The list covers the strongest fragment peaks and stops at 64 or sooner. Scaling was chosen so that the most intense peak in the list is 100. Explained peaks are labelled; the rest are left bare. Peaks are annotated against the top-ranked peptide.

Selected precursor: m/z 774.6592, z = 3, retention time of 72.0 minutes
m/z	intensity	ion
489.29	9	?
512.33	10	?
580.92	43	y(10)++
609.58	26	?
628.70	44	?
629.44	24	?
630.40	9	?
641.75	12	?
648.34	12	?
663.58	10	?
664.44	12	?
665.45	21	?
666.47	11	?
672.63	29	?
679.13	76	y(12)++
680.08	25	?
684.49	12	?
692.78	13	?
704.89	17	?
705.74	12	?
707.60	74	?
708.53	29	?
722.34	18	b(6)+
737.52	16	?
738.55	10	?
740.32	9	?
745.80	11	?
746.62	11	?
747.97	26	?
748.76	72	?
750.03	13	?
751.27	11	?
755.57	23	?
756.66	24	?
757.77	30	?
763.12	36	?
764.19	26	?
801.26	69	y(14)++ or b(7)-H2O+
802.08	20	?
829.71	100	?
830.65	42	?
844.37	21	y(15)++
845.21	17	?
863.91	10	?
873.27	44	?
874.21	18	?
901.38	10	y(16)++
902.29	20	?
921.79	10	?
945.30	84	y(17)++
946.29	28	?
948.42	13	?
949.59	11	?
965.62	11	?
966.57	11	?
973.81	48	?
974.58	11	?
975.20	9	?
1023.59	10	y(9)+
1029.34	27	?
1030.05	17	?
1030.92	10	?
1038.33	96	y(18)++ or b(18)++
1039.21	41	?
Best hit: SC(cam)E(cam)SNSPFPVHPGTAEC(cam)C(cam)TK [less likely, 25%]; else (cam)-SC(cam)ESNSPFPVHPGTAEC(cam)C(cam)TK [less likely, 10%]
Positional isomers that this scan does not fully resolve.

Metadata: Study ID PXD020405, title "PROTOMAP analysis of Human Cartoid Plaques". The biological source of the sample is Homo sapiens. Conditions of this sample: material: carotid atherosclerotic plaque tissue; clinical group: carotid atherosclerosis; method: SDS-PAGE in-gel tryptic digest, label-free LC-MS/MS; fraction: gel band 10. Enzymatic digestion was performed using trypsin. Ions fragmented via CID. Expect fragment mass errors of up to 0.5 m/z.